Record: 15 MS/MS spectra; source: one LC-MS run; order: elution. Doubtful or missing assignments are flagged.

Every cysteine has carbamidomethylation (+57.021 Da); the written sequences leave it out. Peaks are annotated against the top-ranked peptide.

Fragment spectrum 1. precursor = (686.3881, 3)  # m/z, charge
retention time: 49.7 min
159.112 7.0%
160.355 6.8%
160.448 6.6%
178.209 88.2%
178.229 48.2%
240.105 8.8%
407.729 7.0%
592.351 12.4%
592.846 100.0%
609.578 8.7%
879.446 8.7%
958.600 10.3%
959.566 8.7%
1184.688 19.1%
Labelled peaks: nothing assigned
Candidates, best first: not identified

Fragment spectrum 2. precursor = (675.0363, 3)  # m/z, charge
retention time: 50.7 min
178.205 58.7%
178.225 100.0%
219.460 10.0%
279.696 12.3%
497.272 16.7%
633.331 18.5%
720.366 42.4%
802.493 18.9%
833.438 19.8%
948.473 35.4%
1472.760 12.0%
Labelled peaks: 633.331 y4, 720.366 y5, 802.493 b6, 948.473 y7
Candidates, best first: {"K[GG]HLLPVTTADLSSK[GG]ER": "low, 40%"}

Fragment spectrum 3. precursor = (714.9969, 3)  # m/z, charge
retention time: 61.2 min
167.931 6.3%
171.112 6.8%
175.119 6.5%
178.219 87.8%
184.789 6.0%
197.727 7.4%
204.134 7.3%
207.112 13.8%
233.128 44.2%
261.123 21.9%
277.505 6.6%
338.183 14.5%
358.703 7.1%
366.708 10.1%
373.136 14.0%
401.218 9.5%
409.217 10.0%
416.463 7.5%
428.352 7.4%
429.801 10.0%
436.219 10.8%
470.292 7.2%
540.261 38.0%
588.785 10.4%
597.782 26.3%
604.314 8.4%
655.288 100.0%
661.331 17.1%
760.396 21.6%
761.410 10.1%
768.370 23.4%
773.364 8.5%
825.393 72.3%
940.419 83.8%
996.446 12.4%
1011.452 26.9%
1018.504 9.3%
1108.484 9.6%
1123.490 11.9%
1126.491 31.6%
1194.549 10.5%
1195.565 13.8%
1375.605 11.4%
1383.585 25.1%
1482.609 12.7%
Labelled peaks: 171.112 internal GI, 175.119 y1, 233.128 a2, 261.123 b2, 338.183 y2, 373.136 internal GAED, 401.218 internal TGK[GG], 409.217 y3, 436.219 b8-NH3 2+, 540.261 y4, 655.288 y5, 661.331 b5, 760.396 b6, 768.370 y6, 825.393 y7, 940.419 y8, 1011.452 y9, 1108.484 y10-H2O, 1126.491 y10, 1375.605 b13, 1383.585 y13
Candidates, best first: {"PYTGK[GG]VGAEDADGIDMAYR": "very high, 99%"}
Theoretical neutral mass: 2141.9688 Da
Species: Homo sapiens

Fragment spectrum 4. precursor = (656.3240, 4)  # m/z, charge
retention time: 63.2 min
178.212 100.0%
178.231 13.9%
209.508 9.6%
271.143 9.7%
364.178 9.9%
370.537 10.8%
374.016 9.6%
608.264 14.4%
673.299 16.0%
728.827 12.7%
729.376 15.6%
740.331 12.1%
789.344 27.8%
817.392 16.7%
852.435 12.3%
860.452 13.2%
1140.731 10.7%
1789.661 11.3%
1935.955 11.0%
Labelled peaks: 608.264 b10 2+, 673.299 b5, 728.827 b12 2+, 852.435 y6
Candidates, best first: {"RYESHPVCADLQAK[GG]ILQCYR selected as M+1": "low, 60%"}

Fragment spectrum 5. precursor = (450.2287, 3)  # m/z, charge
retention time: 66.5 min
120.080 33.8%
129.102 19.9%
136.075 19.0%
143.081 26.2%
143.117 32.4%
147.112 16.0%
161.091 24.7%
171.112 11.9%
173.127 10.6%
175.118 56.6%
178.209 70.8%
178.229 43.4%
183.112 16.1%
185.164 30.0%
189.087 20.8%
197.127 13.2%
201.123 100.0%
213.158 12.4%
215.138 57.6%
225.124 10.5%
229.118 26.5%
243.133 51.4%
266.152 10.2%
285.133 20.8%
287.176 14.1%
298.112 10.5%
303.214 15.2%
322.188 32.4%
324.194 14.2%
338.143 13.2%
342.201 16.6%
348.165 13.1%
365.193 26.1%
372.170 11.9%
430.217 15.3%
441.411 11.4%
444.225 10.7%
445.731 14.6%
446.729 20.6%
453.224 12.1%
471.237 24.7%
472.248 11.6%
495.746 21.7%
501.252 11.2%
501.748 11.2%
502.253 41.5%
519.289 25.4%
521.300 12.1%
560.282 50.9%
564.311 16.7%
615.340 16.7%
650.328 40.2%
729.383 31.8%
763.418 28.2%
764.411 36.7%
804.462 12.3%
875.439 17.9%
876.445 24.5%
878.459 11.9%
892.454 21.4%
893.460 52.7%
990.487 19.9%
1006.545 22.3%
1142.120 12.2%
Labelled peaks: 120.080 immonium F, 161.091 a2, 175.118 y1, 189.087 b2, 348.165 y2-NH3, 365.193 y2, 430.217 y6-NH3 2+, 444.225 parent-H2O 3+, 495.746 y7 2+, 502.253 y3, 615.340 y4, 729.383 y5, 876.445 y6, 990.487 y7
Candidates, best first: {"STGLNFNLHW[Trp->Kynurenin]R": "high, 90%"}
Theoretical neutral mass: 1347.6684 Da
Species: Homo sapiens

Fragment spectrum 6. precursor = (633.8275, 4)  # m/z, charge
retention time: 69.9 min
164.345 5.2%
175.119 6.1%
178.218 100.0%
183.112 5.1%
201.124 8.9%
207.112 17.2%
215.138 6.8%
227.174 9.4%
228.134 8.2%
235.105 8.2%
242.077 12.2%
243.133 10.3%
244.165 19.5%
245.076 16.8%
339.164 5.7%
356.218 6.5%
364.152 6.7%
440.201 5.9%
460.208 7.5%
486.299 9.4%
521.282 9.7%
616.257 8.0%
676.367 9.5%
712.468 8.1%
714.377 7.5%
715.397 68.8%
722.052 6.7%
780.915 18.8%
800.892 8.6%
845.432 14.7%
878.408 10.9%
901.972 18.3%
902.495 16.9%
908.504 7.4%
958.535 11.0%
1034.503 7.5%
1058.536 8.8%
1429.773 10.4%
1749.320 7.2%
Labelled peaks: 242.077 b3-H2O, 244.165 y2, 356.218 internal ILE, 486.299 y3, 616.257 b6, 715.397 y12 2+, 780.915 y13 2+, 845.432 y14 2+, 901.972 y15 2+, 958.535 y16 2+, 1429.773 y12
Candidates, best first: {"GSDEVQILEMPSKTSVCALK[GG]PK selected as M+1": "high, 85%"}
Theoretical neutral mass: 2530.2771 Da
Species: Homo sapiens

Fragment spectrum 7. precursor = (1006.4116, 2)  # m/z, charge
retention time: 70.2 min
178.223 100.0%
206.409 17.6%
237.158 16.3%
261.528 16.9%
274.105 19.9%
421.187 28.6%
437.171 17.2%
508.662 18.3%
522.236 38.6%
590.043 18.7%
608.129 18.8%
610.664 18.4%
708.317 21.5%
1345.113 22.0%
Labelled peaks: 274.105 b3, 421.187 y2, 437.171 b4, 522.236 y3, 708.317 y4
Candidates, best first: {"SDAYYCTGDVTAWTK[GG]C": "high, 90%"}
Theoretical neutral mass: 2010.8088 Da
Species: Homo sapiens

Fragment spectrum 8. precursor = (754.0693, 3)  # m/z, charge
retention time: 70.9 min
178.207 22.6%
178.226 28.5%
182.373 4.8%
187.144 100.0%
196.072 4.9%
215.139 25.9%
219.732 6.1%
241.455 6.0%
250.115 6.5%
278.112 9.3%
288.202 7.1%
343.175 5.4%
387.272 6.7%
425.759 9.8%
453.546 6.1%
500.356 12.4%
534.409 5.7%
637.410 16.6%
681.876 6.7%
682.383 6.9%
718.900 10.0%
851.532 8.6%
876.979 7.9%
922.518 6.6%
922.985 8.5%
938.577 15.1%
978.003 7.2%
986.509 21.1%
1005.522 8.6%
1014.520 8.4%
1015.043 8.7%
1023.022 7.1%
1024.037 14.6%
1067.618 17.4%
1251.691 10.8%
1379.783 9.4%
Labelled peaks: nothing assigned
Candidates, best first: unidentified

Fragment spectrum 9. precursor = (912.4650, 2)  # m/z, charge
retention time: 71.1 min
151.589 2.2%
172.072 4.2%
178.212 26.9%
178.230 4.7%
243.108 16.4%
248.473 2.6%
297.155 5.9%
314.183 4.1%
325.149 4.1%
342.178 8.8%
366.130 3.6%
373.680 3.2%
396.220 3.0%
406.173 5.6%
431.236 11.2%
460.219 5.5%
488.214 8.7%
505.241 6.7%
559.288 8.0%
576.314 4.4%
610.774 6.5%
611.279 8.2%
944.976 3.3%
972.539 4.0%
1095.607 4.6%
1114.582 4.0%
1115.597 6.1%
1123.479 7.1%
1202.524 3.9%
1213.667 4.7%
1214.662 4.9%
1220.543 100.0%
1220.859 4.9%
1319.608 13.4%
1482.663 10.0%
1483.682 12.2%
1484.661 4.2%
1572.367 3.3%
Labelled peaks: 366.130 b3, 972.539 y7, 1114.582 y9, 1213.667 y10, 1214.662 y10 iso1
Candidates, best first: {"YSDMIVAAIQAEK[GG]NR selected as M+1": "low, 55%"}

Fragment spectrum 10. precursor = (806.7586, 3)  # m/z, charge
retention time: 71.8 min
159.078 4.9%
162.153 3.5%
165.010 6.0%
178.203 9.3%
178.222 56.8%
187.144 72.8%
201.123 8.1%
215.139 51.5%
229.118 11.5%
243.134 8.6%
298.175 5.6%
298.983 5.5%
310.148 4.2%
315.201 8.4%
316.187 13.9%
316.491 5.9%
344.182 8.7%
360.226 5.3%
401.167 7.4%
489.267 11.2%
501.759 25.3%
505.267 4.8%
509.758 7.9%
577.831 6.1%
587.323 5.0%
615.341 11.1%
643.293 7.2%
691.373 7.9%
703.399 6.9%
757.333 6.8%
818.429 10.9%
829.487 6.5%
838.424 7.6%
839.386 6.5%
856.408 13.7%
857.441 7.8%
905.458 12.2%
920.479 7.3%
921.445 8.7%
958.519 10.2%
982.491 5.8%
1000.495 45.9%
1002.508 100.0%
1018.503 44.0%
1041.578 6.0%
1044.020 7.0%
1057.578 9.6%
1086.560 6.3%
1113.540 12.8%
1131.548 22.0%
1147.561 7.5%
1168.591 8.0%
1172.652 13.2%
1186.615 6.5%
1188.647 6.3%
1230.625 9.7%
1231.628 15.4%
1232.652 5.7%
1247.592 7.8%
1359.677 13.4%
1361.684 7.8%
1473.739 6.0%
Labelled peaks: nothing assigned
Candidates, best first: no reliable match

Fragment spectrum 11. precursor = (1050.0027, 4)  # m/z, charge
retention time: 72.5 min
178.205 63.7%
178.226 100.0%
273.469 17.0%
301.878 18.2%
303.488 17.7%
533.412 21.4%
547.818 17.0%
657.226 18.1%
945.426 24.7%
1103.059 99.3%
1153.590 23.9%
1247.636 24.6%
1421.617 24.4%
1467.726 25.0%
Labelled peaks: 945.426 b16 2+, 1103.059 y19 2+, 1153.590 y20 2+, 1421.617 b12, 1467.726 y25 2+
Candidates, best first: {"AFQYVETHGEVCPANWTPDSPTIKPSPAASK[GG]EYFQK selected as M+2": "very low, 30%", "AFQYVETHGEVCPANWTPDSPTIK[GG]PSPAASKEYFQK selected as M+2": "very low, 25%", "AFQYVETHGEVCPANWTPDSPTIKPSPAASKEYFQK[GG] selected as M+2": "very low, 5%"}
The fragments leave the site open.

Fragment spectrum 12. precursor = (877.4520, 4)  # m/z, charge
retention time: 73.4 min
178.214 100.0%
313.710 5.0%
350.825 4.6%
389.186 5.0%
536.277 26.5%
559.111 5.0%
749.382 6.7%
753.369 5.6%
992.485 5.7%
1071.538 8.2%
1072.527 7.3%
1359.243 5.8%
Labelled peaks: 389.186 b3, 536.277 y9 2+, 749.382 y6, 1071.538 y9
Candidates, best first: {"LM[Oxidation]QMSLATSGVK[GG]AHPPVTSAPLSPPQPNDLYK selected as M+1": "low, 45%", "LMQM[Oxidation]SLATSGVK[GG]AHPPVTSAPLSPPQPNDLYK selected as M+1": "very low, 10%"}
The fragments leave the site open.

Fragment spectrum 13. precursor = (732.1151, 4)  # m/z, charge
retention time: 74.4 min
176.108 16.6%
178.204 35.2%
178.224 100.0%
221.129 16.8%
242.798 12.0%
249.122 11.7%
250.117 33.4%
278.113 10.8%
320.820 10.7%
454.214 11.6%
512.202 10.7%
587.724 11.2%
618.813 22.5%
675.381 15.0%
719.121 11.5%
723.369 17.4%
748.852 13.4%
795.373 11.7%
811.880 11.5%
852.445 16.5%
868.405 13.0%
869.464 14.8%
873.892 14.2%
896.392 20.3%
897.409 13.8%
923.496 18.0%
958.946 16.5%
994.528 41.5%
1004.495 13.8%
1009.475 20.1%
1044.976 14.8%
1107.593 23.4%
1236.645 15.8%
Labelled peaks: 221.129 a2, 249.122 b2, 675.381 y12 2+, 852.445 y8, 868.405 b8-NH3, 923.496 y9, 994.528 y10, 1107.593 y11
Candidates, best first: {"FTTNANHVVFN[Deamidated]GDGTK[GG]IAAGSSDFLVK": "low, 45%", "FTTNAN[Deamidated]HVVFNGDGTK[GG]IAAGSSDFLVK": "very low, 10%", "FTTN[Deamidated]ANHVVFNGDGTK[GG]IAAGSSDFLVK": "very low, 5%"}

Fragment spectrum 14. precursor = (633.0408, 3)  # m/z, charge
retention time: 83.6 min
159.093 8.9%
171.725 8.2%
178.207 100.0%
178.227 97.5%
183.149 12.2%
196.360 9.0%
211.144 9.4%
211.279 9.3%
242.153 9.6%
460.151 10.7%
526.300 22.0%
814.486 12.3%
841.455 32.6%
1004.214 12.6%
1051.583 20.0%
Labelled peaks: 526.300 y9 2+, 841.455 y7, 1051.583 y9
Candidates, best first: {"LK[GG]VVKYPLHAIMEIK selected as M+1": "very low, 15%", "LKVVK[GG]YPLHAIMEIK selected as M+1": "very low, 15%"}
The fragments leave the site open.

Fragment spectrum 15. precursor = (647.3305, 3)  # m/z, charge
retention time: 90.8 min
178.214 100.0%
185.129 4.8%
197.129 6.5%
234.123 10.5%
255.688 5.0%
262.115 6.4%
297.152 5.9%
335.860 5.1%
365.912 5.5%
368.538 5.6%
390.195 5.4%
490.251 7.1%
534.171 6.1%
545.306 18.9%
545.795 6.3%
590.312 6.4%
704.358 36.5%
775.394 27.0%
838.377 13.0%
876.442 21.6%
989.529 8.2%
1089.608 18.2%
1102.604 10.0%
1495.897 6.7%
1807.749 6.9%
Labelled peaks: nothing assigned
Candidates, best first: no confident match

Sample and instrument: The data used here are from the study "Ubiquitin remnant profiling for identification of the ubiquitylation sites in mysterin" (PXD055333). The sample is from Homo sapiens. The sample: strain: HEK293T; material: cells; genotype: mysterin RING finger and ATPase mutant (H4014N/K2426A/K2775A) overexpression; extract: K-ε-GG ubiquitin remnant peptide enrichment. Protease used: trypsin. The peptide ions were fragmented by HCD; the mass spectrometer was Orbitrap Fusion Lumos.